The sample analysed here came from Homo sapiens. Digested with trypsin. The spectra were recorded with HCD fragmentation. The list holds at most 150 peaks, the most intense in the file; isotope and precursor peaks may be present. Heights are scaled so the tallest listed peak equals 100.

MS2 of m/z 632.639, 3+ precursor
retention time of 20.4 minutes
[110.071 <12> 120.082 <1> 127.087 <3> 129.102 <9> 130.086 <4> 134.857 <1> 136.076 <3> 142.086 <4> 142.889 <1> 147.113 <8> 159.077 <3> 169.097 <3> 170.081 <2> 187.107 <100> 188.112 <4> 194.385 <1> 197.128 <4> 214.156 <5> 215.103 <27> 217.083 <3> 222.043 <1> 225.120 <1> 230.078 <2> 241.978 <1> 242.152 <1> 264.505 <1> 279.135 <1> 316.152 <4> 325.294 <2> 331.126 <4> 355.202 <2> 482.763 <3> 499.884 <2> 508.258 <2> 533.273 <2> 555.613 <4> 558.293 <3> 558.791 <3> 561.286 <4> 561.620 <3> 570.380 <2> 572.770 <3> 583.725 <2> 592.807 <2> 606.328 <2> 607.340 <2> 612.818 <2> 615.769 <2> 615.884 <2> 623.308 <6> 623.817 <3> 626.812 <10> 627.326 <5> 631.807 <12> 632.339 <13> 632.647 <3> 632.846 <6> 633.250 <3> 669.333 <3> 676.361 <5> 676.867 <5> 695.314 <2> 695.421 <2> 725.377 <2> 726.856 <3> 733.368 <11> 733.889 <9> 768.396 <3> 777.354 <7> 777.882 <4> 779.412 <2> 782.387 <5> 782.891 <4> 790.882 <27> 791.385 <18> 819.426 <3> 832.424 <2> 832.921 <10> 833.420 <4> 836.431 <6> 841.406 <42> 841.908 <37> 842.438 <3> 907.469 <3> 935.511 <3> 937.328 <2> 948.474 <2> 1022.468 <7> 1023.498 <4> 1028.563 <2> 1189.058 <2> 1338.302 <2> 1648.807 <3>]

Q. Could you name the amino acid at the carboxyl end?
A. K, that is, lysine.

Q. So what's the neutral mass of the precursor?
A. Subtract 1.00728 from the m/z and multiply the result by 3: 1894.895 Da.

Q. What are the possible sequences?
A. DVTN[Deamidated]NVHYENYRSRK
P(correct): 98%

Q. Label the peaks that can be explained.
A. 110.07 (imm(H)), 129.10 (y1-18), 130.09 (y1-17), 136.08 (imm(Y)), 147.11 (y1), 187.11 (a2), 188.11 (a2 isotope), 215.10 (b2), 217.08 (internal-TN[Deamidated]), 230.08 (internal-N[Deamidated]N), 316.15 (b3), 331.13 (internal-TN[Deamidated]N), 626.81 (y9^2+), 733.37 (y11^2+), 790.88 (y12^2+), 791.39 (y12^2+ isotope), 841.41 (y13^2+), 841.91 (y13^2+ isotope)

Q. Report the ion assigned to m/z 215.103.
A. The signal at m/z 215.103 corresponds to b2, namely the first 2 residues (DV), charge 1+.

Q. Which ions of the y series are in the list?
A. y1, y9, y11, y12 and y13.